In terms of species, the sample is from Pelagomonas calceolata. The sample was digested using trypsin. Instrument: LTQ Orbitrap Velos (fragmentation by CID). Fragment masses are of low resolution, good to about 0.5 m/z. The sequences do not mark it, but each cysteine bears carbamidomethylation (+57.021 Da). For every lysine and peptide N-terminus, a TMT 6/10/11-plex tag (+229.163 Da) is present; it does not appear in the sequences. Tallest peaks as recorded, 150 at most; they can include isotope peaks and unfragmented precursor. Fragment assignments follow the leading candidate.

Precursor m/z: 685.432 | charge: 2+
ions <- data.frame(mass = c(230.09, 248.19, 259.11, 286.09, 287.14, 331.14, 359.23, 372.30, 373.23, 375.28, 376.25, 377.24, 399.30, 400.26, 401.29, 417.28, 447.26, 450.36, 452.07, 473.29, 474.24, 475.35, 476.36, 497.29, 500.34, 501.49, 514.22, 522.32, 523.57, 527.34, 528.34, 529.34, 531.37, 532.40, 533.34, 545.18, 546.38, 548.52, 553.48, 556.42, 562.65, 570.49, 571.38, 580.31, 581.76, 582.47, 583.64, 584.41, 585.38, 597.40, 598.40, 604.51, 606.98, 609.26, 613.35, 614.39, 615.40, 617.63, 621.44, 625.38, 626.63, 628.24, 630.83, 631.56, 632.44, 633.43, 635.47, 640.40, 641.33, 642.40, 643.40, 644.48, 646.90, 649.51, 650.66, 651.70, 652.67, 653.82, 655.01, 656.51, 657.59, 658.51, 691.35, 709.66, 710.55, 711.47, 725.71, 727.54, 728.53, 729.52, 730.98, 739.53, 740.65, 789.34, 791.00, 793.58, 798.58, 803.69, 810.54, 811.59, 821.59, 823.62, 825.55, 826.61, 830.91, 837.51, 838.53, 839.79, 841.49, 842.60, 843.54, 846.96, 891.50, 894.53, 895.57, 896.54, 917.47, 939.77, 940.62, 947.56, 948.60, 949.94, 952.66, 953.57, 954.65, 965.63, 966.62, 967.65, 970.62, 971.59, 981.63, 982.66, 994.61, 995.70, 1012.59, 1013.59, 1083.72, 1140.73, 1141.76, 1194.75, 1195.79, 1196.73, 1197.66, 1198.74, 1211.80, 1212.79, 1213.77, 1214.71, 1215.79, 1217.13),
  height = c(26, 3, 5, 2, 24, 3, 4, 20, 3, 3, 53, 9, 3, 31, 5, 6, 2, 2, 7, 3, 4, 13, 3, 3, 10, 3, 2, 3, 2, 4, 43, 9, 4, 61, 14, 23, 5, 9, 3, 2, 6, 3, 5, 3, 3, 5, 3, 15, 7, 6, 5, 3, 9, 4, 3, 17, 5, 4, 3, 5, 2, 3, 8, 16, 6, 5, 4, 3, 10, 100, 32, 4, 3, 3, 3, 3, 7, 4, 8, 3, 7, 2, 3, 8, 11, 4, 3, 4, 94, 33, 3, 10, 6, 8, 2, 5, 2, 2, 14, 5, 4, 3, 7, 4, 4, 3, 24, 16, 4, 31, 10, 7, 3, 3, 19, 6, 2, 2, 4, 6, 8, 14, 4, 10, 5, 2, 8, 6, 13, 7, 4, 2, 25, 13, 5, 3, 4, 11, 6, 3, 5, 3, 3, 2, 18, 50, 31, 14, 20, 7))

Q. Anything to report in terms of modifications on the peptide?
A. No, nothing to report.

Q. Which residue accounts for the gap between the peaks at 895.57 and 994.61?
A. Gap of 99.04 observed, consistent with residue mass 99.07 for valine (V).

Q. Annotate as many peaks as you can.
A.
376.25  y1 +K
475.35  y2 +V
532.40  y3 +G
631.56  y4 +V
728.53  y5 +P
842.60  y6 +N
970.62  y7 +Q
1083.72  y8 +I
287.14  b1 +G
400.26  b2 +I
528.34  b3 +Q
642.40  b4 +N
739.53  b5 +P
838.53  b6 +V
895.57  b7 +G
994.61  b8 +V
359.23  y1-NH3
710.55  y5-H2O
825.55  y6-NH3
953.57  y7-NH3
625.38  b4-NH3
372.30  a2
500.34  a3
810.54  a6
614.39  y4-NH3 or a4
377.24  y1 iso1
401.29  b2 iso1
476.36  y2 iso1
529.34  b3 iso1
533.34  y3 iso1
632.44  y4 iso1
643.40  b4 iso1
729.52  y5 iso1
740.65  b5 iso1
826.61  y6-NH3 iso1
843.54  y6 iso1
896.54  b7 iso1
954.65  y7-NH3 iso1
971.59  y7 iso1
995.70  b8 iso1

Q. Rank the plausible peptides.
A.
- GIQNPVGVK - 99%